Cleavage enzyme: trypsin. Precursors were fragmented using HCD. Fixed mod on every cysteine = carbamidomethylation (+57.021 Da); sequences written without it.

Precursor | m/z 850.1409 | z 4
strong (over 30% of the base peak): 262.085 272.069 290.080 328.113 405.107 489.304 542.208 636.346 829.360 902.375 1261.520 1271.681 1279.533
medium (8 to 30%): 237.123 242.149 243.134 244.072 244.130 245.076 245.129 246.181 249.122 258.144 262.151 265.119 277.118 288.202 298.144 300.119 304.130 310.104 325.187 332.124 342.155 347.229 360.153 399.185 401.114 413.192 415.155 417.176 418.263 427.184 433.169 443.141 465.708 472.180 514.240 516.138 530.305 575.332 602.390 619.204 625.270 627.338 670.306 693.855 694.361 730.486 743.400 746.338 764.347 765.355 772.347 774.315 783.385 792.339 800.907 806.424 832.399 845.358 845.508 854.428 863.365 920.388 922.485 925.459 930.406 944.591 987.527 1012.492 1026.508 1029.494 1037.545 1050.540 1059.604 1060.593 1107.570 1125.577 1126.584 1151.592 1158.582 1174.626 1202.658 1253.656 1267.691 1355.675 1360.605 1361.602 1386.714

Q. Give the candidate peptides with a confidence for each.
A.
* EGYTGFHAGPFNVMCEDVDPDDVDKLAATVK (90%)
* EGYTGFHAGPFDVECEDVDPDDVDKLAATVK as its M+1 isotope (5%)

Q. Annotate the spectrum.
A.
m/z 244.130: internal AAT
m/z 246.181: y2
m/z 328.113: internal DPD
m/z 332.124: b3-H2O
m/z 342.155: internal GFH
m/z 347.229: y3
m/z 405.107: internal CED
m/z 413.192: internal GFHA
m/z 418.263: y4
m/z 427.184: internal DVDP
m/z 433.169: b4-H2O
m/z 443.141: internal DPDD
m/z 489.304: y5
m/z 530.305: y10²⁺
m/z 542.208: internal PDDVD
m/z 602.390: y6
m/z 627.338: y12-H2O²⁺
m/z 636.346: y12²⁺
m/z 670.306: internal PDDVDK
m/z 693.855: y13²⁺
m/z 694.361: y13²⁺ 13C
m/z 730.486: y7
m/z 743.400: y14²⁺
m/z 774.315: b7-H2O
m/z 792.339: b7
m/z 800.907: y15²⁺
m/z 845.358: b8-H2O
m/z 845.508: y8
m/z 863.365: b8
m/z 902.375: b9-H2O
m/z 920.388: b9
m/z 944.591: y9
m/z 1059.604: y10
m/z 1174.626: y11
m/z 1253.656: y12-H2O
m/z 1261.520: b12-NH3
m/z 1271.681: y12
m/z 1360.605: b13-NH3
m/z 1361.602: b13-NH3 13C
m/z 1386.714: y13

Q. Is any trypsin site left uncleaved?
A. Yes; the enzyme missed 1, after K25.

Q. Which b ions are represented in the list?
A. b7, b8 and b9.

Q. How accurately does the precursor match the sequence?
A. The calculated m/z equals 850.1392; accordingly, the error equals +2.0 ppm.